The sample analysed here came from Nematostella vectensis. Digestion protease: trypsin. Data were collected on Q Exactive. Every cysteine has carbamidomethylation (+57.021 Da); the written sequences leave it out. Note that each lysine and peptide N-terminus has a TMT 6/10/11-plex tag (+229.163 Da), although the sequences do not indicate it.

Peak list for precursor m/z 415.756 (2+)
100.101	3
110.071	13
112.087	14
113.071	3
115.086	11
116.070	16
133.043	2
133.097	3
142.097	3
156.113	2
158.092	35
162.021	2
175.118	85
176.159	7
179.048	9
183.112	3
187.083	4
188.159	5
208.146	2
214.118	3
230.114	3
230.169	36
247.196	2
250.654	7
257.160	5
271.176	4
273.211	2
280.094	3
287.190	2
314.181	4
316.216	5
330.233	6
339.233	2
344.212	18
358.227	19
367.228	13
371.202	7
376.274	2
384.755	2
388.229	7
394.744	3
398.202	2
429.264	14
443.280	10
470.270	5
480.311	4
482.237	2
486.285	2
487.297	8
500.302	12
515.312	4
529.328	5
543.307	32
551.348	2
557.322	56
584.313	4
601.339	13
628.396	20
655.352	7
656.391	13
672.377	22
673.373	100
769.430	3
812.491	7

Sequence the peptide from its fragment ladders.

The precursor has m/z 415.756 and charge 2+, which gives a neutral mass of 829.497 Da.

The y series is read from the C-terminus and starts from water plus a proton (19.018):
y1 175.118: +156.100 = R
y? 388.229: +213.111 = a gap that fits G + R, or N + V (order open)
y? 487.297: +99.068 = V
Remaining mass between the last y ion and MH+: 343.21 = possibly N, or G + G, after taking off the terminal +229.16

In the b series, reading runs from the N-terminus and begins at a proton (1.007):
b1 287.190: +286.183 = G with the terminal +229.16
b2 344.212: +57.022 = G
b3 443.280: +99.068 = V
b4 500.302: +57.022 = G
b5 557.322: +57.020 = G
b6 656.391: +99.069 = V
Gap between the last b ion and the whole peptide (MH+, less water): 156.10 = R

The spectrum is assigned to GGVGGVR, calculated mass 829.497 Da.

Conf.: 99%
Interpreted peaks: y1 (175.118), y4 (388.229), y5 (487.297), b1 (287.190), b2 (344.212), b3 (443.280), b4 (500.302), b5 (557.322), b6 (656.391), y1-NH3 (158.092), y2-NH3 (257.160), y3-NH3 (314.181), y4-NH3 (371.202), y5-NH3 (470.270), a2 (316.216), a5 (529.328), a6 (628.396), internal GVG (214.118), imm. R-NH3 (112.087), cleaved tag (230.169)